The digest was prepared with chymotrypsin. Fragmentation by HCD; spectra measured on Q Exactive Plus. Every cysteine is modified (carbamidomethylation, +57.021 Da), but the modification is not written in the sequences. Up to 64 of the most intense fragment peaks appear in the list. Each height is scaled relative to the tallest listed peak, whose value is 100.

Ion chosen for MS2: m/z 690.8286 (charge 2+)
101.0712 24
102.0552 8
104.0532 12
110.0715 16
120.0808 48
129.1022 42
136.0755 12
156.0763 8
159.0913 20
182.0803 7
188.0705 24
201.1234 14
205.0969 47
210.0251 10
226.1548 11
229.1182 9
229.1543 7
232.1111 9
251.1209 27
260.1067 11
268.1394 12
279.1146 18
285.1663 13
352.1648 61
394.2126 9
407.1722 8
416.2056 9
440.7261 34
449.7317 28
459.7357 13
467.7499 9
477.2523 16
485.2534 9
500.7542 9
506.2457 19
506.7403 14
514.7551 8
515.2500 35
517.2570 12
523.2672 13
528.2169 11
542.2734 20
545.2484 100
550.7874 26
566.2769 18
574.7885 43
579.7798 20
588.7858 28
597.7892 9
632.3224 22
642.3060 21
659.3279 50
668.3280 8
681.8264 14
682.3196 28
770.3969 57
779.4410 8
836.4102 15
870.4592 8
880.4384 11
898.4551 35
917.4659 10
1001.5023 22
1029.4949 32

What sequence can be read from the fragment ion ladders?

With m/z 690.8286 and charge 2+, the precursor has a neutral mass of 1379.643 Da.

y series read C-terminus first; origin at water plus a proton (19.018):
y1 205.0969: +186.0791 = W
y2 352.1648: +147.0679 = F
y? 836.4102: +484.2454 = an unresolved gap
Remainder from the last y ion to MH+: 544.24 = an unresolved gap

For the b series, read from the N-terminus and start from a proton (1.007):
b2 285.1663: +284.1590 = possibly Q + R
b3 416.2056: +131.0393 = M
b4 545.2484: +129.0428 = E
b5 642.3060: +97.0576 = P
b6 770.3969: +128.0909 = K
b7 898.4551: +128.0582 = Q
b8 1029.4949: +131.0398 = M
What remains between the final b ion and the whole peptide (MH+, less water)? 333.14 = possibly F + W

These singly charged ions give only part of the sequence: [284.1590]MEPKQMFW.

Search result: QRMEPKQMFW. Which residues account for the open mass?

Gap 284.1590 -> QR (284.160)
Its calculated mass is 1379.648 Da, and the precursor gives 1379.643.

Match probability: 99%
Annotation:
  101.0712 a1
  102.0552 imm E
  104.0532 imm M
  120.0808 imm F
  159.0913 imm W
  205.0969 y1
  226.1548 internal PK
  232.1111 internal QM-CO
  251.1209 internal MF-CO
  260.1067 internal QM
  268.1394 b2-NH3
  279.1146 internal MF
  285.1663 b2
  352.1648 y2
  407.1722 internal QMF
  416.2056 b3
  440.7261 b7-H2O(2+)
  449.7317 b7(2+)
  485.2534 internal PKQM
  506.2457 b8-H2O(2+)
  506.7403 b8-NH3(2+)
  515.2500 b8(2+)
  517.2570 a4
  528.2169 b4-NH3
  545.2484 b4
  579.7798 b9-H2O(2+)
  588.7858 b9(2+)
  632.3224 internal PKQMF
  642.3060 b5
  681.8264 prec-H2O(2+)
  682.3196 prec-NH3(2+)
  770.3969 b6
  836.4102 y6
  870.4592 a7
  880.4384 b7-H2O
  898.4551 b7
  1001.5023 a8
  1029.4949 b8